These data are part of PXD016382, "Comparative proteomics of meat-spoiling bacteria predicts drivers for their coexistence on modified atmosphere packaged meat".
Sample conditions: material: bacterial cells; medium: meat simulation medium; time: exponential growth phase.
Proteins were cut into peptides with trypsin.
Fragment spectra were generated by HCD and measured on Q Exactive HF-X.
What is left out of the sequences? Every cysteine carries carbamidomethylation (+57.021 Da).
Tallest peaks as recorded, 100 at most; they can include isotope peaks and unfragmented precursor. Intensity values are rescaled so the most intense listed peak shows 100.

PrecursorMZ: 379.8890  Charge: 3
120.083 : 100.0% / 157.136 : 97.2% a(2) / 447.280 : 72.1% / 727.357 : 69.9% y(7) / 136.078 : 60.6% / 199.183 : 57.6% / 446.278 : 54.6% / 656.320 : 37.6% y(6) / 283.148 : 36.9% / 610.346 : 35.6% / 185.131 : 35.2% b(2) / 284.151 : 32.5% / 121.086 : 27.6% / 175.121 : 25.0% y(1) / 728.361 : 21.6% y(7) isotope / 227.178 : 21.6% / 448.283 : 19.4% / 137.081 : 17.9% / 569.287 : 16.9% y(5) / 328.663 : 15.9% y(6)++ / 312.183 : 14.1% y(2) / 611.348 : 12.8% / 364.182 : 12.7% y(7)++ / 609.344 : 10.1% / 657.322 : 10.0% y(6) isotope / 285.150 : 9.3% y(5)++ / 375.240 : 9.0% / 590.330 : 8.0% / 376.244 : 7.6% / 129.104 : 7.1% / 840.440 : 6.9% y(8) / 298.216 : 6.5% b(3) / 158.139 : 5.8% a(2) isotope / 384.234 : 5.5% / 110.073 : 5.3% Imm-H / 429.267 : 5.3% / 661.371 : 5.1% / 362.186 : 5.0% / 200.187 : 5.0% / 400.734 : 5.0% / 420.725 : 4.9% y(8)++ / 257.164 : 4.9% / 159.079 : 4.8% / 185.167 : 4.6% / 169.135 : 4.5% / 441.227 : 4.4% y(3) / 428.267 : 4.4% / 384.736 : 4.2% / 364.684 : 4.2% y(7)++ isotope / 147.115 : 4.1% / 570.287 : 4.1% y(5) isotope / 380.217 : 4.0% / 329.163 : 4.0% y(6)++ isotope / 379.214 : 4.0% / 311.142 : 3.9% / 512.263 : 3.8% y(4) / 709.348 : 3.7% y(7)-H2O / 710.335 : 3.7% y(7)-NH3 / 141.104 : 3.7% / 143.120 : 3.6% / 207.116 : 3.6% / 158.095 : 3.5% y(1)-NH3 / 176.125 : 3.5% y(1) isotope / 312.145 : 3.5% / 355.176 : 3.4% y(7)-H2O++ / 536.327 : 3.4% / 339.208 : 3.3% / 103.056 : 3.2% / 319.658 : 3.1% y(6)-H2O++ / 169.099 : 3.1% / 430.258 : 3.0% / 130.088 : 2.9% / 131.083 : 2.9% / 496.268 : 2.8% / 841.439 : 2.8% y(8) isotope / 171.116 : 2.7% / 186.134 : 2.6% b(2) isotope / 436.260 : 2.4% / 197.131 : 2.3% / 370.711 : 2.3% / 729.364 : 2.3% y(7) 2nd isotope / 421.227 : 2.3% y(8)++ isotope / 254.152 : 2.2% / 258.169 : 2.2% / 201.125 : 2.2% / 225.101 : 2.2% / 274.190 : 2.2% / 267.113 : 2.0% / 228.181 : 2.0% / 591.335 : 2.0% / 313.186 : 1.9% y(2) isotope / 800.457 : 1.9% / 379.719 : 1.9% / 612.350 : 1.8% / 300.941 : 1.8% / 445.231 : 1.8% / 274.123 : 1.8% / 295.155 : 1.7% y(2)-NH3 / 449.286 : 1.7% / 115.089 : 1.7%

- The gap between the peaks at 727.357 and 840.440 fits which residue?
  The residue matching the gap of 113.083 is leucine or isoleucine (L/I), residue mass 113.084.

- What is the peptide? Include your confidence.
  AIIIASGAEHR 99%

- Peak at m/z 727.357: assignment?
  The peak at m/z 727.357 belongs to y(7), i.e. the last 7 residues (ASGAEHR), charge 1+.